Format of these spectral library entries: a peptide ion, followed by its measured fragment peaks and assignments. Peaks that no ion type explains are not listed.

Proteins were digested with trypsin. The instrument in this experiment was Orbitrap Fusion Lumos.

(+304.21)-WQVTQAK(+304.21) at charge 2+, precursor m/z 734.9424
	305.214 (36) cleaved tag
	451.320 (59) y1
	463.299 (39) a1
	491.294 (81) b1
	522.357 (56) y2
	591.357 (14) a2
	619.352 (100) b2
	632.404 (5) y3-18
	633.388 (12) y3-17
	650.416 (37) y3
	690.425 (18) a3
	718.420 (77) b3
	725.936 (6) precursor-18^2+
	726.429 (15) precursor-17^2+
	751.463 (91) y4
	801.454 (6) b4-18
	819.467 (39) b4
	850.530 (44) y5
	919.532 (7) a5
	929.516 (12) b5-18
	947.526 (38) b5
	960.581 (5) y6-18
	961.562 (14) y6-17
	978.589 (45) y6
	990.567 (4) a6
	1018.564 (37) b6
Match confidence: 0.99

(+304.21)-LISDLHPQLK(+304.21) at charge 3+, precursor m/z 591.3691
	110.071 (100) Imm-H
	305.215 (20) cleaved tag
	386.749 (8) y4-17^2+
	390.301 (9) a1
	395.261 (22) y4^2+
	418.298 (33) b1
	451.319 (58) y1
	564.405 (29) y2
	733.440 (51) b4
	789.513 (39) y4
	846.524 (23) b5
	983.583 (7) b6
Match confidence: 0.99

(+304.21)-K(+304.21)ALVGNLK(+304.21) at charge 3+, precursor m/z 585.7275
	305.215 (33) cleaved tag
	369.263 (30) b1^2+
	404.782 (59) b2^2+
	451.321 (86) y1
	461.324 (100) b3^2+
	510.858 (51) b4^2+
	564.404 (35) y2
	596.390 (54) b6^2+
	652.933 (11) b7^2+
	678.449 (20) y3
	735.469 (99) y4
	808.561 (12) b2
	834.540 (49) y5
	921.641 (17) b3
	947.624 (15) y6
	1018.662 (33) y7
	1020.703 (13) b4
	1304.852 (8) b7
Match confidence: 0.99

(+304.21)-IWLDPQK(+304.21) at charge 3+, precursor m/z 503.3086
	226.118 (11) internal-PQ
	281.679 (9) y2-17^2+
	305.214 (19) cleaved tag
	330.206 (23) y3-17^2+
	338.719 (63) y3^2+
	390.303 (28) a1
	415.197 (4) internal-WLD
	418.298 (100) b1
	451.320 (94) y1
	561.368 (6) y2-18
	562.352 (30) y2-17
	576.380 (10) a2
	579.378 (46) y2
	604.377 (67) b2
	676.431 (36) y3
	717.462 (13) b3
	791.462 (2) y4
	832.488 (43) b4
Match confidence: 0.99